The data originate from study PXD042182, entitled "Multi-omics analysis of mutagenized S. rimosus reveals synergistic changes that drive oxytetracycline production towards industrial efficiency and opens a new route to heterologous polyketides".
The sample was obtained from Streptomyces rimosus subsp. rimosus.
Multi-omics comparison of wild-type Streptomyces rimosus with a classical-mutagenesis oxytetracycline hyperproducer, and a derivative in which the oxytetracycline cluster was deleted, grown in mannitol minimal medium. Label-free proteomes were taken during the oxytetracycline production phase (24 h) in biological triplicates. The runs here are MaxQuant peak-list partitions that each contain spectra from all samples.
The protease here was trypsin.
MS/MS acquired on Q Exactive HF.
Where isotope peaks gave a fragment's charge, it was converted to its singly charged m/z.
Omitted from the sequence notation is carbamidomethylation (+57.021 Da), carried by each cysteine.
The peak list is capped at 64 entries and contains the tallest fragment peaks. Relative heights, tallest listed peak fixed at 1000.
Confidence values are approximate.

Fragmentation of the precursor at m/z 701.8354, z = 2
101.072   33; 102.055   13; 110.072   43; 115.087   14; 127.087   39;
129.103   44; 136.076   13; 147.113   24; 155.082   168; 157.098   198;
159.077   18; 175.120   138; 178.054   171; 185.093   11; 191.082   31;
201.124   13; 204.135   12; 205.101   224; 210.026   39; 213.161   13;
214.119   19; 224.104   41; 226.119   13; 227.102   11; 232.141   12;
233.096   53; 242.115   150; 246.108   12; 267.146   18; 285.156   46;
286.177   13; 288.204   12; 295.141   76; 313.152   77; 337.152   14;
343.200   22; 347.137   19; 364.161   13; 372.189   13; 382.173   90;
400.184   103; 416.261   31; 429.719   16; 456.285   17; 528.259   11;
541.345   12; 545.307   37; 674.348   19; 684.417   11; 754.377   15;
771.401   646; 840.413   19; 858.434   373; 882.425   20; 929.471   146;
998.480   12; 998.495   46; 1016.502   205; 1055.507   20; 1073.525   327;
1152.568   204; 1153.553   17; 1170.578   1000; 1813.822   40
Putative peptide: TMPGSASPEEQLR
Confidence in the match: high, 99%
Molecular formula: C57H95N17O22S | Theoretical neutral mass: 1401.6558 Da | Backbone bonds with an ion: 11 of 12 | From protein: Transketolase 2 (tktB, A0ABY3YVY9) | Location: 590-602 | Protein's organism: Streptomyces rimosus | Order not shown by the fragments: T1-M2
Explained peaks:
m/z 175.120: y1
m/z 288.204: y2
m/z 416.261: y3
m/z 545.307: y4
m/z 674.348: y5
m/z 771.401: y6
m/z 858.434: y7
m/z 429.719: y7++
m/z 929.471: y8
m/z 1016.502: y9
m/z 1073.525: y10
m/z 1170.578: y11
m/z 233.096: b2
m/z 754.377: y6-NH3
m/z 998.495: y9-H2O
m/z 1055.507: y10-H2O
m/z 528.259: y10-H2O++
m/z 1152.568: y11-H2O
m/z 1153.553: y11-NH3
m/z 205.101: a2
m/z 127.087: internal PG-CO
m/z 155.082: internal PG
m/z 157.098: internal SP-CO
m/z 159.077: internal SA
m/z 185.093: internal SP
m/z 224.104: internal PGS-H2O
m/z 227.102: internal PE
m/z 242.115: internal PGS
m/z 246.108: internal SAS
m/z 313.152: internal PGSA
m/z 400.184: internal PGSAS
m/z 101.072: Q immonium
m/z 102.055: E immonium